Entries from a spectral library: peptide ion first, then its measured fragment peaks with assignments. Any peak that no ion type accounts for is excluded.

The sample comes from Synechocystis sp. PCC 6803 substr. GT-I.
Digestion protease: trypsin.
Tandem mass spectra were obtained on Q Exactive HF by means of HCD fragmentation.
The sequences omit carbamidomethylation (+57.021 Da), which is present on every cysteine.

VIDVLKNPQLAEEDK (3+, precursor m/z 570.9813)
    129.1024=53 = y1-H2O
    130.0865=4 = y1-NH3
    147.1129=15 = y1
    185.1651=100 = a2
    213.1600=30 = b2
    262.1396=11 = y2
    328.1868=23 = b3
    339.2036=5 = int(PQL)
    356.2291=7 = int(LKN)
    373.1720=5 = y3-H2O
    391.1825=5 = y3
    455.2988=5 = int(VLKN)
    465.2331=5 = y8^2
    520.2264=6 = y4
    586.3011=14 = y10^2
    591.2620=17 = y5
    642.8431=12 = y11^2
    692.3767=6 = y12^2
    704.3459=16 = y6
    741.3776=8 = y13-NH3^2
    749.8920=39 = y13^2
    782.4783=2 = b7
    806.4334=4 = y14^2
    806.9340=4 = y14^2 isotope
    815.3817=4 = y7-NH3
    929.4578=57 = y8
    1025.4913=4 = y9-H2O
    1043.5012=39 = y9
    1171.5922=9 = y10
Reliability: 0.99

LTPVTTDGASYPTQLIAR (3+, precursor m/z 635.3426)
    136.0758=70 = imm Y
    171.1130=7 = int(TP-CO)
    175.1192=6 = y1
    181.0972=2 = int(TP-H2O)
    187.1442=16 = a2
    197.1287=10 = b2-H2O
    199.1080=5 = int(TP)
    215.1393=14 = b2
    246.1561=6 = y2
    280.1657=4 = int(TPV-H2O)
    294.1815=2 = b3-H2O
    298.1762=9 = int(TPV)
    309.1559=3 = int(PTQ-H2O)
    327.1664=3 = int(PTQ)
    359.2401=8 = y3
    390.7398=5 = y7-H2O^2
    391.2355=2 = y7-NH3^2
    399.2243=3 = int(TPVT)
    399.7453=36 = y7^2
    440.2505=3 = int(PTQL)
    472.3243=12 = y4
    481.2767=4 = y8^2
    514.2512=8 = int(PVTTD)
    571.2722=3 = int(PVTTDG)
    583.3564=2 = y5-NH3
    600.3829=16 = y5
    701.4304=21 = y6
    780.4727=16 = y7-H2O
    798.4837=100 = y7
    845.4435=2 = y16^2
    925.4631=6 = b10-H2O
    961.5471=9 = y8
    1030.5708=2 = y9-H2O
    1048.5791=9 = y9
    1176.6398=4 = y11
    1291.6696=2 = y12
    1392.7131=2 = y13
    1493.7589=3 = y14
Reliability: 0.99

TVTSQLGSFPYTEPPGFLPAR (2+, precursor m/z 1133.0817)
    173.1287=5 = a2
    175.1195=3 = y1
    189.0871=1 = int(TS)
    201.1238=7 = b2
    216.0982=3 = int(SQ)
    284.1608=2 = b3-H2O
    299.1355=4 = int(TSQ-H2O)
    302.1711=4 = b3
    317.1454=6 = int(TSQ)
    329.1826=2 = int(SQL)
    343.2095=13 = y3
    371.1920=3 = b4-H2O
    430.2300=3 = int(TSQL)
    456.2937=6 = y4
    499.2510=5 = b5-H2O
    517.2612=6 = b5
    612.3375=6 = b6-H2O
    630.3472=5 = b6
    669.3572=3 = b7-H2O
    756.3904=5 = b8-H2O
    757.4420=4 = y7
    774.4014=2 = b8
    837.4619=3 = y8-NH3
    854.4888=65 = y8
    903.4579=7 = b9-H2O
    921.4693=3 = b9
    983.5309=6 = y9
    1084.5809=7 = y10
    1247.6384=4 = y11
    1326.6836=2 = y12-H2O
    1344.6959=100 = y12
    1491.7661=19 = y13
    1578.7979=12 = y14
    1617.8026=2 = y15-H2O
    1635.8188=41 = y15
    1748.9045=12 = y16
    1876.9559=2 = y17
Reliability: 0.99

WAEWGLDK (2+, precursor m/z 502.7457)
    84.0815=7 = imm K-NH3
    86.0971=29 = imm L/I
    102.0554=7 = imm E
    129.1024=17 = y1-H2O
    130.0865=7 = y1-NH3
    143.1181=4 = int(GL-CO)
    147.1129=16 = y1
    159.0919=100 = imm W
    171.1130=2 = int(GL)
    173.0923=7 = int(AE-CO)
    201.0873=5 = int(AE)
    230.1291=27 = a2
    244.1080=3 = int(WG)
    244.1294=5 = y2-H2O
    258.1239=14 = b2
    262.1400=21 = y2
    286.1401=4 = int(GLD)
    373.1510=3 = int(EWG)
    375.2240=7 = y3
    387.1665=5 = b3
    432.2456=26 = y4
    444.1870=5 = int(AEWG)
    472.2194=6 = int(WGLD)
    494.2325=6 = p-NH3^2
    600.3112=2 = y5-H2O
    618.3252=23 = y5
    729.3580=9 = y6-H2O
    747.3681=23 = y6
    818.4054=30 = y7
Reliability: 0.99

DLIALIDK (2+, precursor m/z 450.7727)
    86.0970=59 = imm L/I
    88.0400=2 = a1
    129.1024=2 = y1-H2O
    130.0862=1 = y1-NH3
    147.1130=7 = y1
    157.1336=4 = int(IA-CO)
    185.1286=11 = int(IA)
    201.1236=100 = a2
    229.1183=32 = b2
    244.1288=1 = y2-H2O
    262.1398=22 = y2
    298.2125=13 = int(LIA)
    342.2025=6 = b3
    375.2240=13 = y3
    413.2389=4 = b4
    488.3077=12 = y4
    526.3226=1 = b5
    559.3450=34 = y5
    672.4290=21 = y6
Reliability: 0.99

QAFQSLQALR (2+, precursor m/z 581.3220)
    84.0450=19 = imm Q-NH3
    86.0970=40 = imm L/I
    101.0714=23 = a1
    120.0810=86 = imm F
    157.1336=3 = int(AL-CO)
    172.1082=27 = a2
    175.1191=24 = y1
    182.0927=30 = b2-H2O
    183.0763=7 = b2-NH3
    185.1283=2 = int(AL)
    200.1032=29 = b2
    276.1343=17 = int(FQ)
    288.2031=10 = y2
    329.1609=3 = b3-H2O
    330.1448=13 = b3-NH3
    347.1720=20 = b3
    359.2397=19 = y3
    399.2344=3 = y7-H2O^2
    457.2195=3 = b4-H2O
    458.2022=3 = b4-NH3
    473.2629=3 = y8-NH3^2
    487.2987=25 = y4
    545.2344=4 = b5-NH3
    572.3171=100 = p-H2O^2
    600.3826=24 = y5
    687.4152=79 = y6
    798.4478=21 = y7-NH3
    815.4740=41 = y7
    962.5422=60 = y8
    1033.5791=10 = y9
Reliability: 0.99